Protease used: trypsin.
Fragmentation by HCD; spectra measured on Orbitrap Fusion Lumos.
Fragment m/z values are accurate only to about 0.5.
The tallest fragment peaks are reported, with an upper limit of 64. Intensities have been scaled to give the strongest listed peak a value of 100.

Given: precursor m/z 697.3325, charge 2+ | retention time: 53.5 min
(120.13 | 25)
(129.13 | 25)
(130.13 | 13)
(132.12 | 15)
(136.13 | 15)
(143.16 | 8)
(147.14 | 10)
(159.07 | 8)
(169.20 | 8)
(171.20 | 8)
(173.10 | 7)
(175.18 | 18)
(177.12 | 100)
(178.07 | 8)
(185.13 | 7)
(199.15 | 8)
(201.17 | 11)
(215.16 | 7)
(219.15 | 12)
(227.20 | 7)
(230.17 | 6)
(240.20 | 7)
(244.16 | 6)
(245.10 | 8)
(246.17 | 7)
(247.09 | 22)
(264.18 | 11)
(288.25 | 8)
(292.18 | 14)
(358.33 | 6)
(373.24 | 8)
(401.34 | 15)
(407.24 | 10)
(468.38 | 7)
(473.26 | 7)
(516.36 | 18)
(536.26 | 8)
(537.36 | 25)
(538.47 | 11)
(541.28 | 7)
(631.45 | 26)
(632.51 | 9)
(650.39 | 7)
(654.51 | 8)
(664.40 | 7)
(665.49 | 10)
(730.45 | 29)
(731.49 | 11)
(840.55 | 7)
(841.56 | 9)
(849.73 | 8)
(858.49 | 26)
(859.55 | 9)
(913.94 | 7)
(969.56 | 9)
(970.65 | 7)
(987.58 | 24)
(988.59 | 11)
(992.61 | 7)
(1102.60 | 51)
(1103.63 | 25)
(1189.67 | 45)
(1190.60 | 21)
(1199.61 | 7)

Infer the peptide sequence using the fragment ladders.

The 2+ precursor at m/z 697.3325 corresponds to a neutral mass of 1392.650 Da.

From a start of water plus a proton (19.018), the y ions read from the C-terminal end:
y1 175.18: +156.16 = R
y2 288.25: +113.07 = L/I
y3 401.34: +113.09 = L/I
y4 516.36: +115.02 = D
y5 631.45: +115.09 = D
y6 730.45: +99.00 = V
y7 858.49: +128.04 = K/Q
y8 987.58: +129.09 = E
y9 1102.60: +115.02 = D
y10 1189.67: +87.07 = S
Subtracting the last y ion from MH+: 203.99 = F with the terminal +57.02

The b-ion series, read from the N-terminus, with a start of 1.007 (one proton):
b2 292.18: +291.17 = a gap that could be C(+57.02) + M, or K/Q + Y
b3 407.24: +115.06 = D
b4 536.26: +129.02 = E
b5 664.40: +128.14 = K/Q

Matched peptide: (+57.02)-FSDEQVDDILR. Calculated mass: 1392.652 Da. The masses do not tell L from I or K from Q, so that choice is not read from the ladders.

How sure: 0.85
Annotation:
175.18,y1
288.25,y2
401.34,y3
516.36,y4
631.45,y5
730.45,y6
858.49,y7
987.58,y8
1102.60,y9
1189.67,y10
292.18,b2
407.24,b3
536.26,b4
664.40,b5
840.55,y7-18
841.56,y7-17
969.56,y8-18
177.12,a1
264.18,a2
120.13,imm(F)
632.51,y5 M+1
731.49,y6 M+1
859.55,y7 M+1
988.59,y8 M+1
1103.63,y9 M+1
1190.60,y10 M+1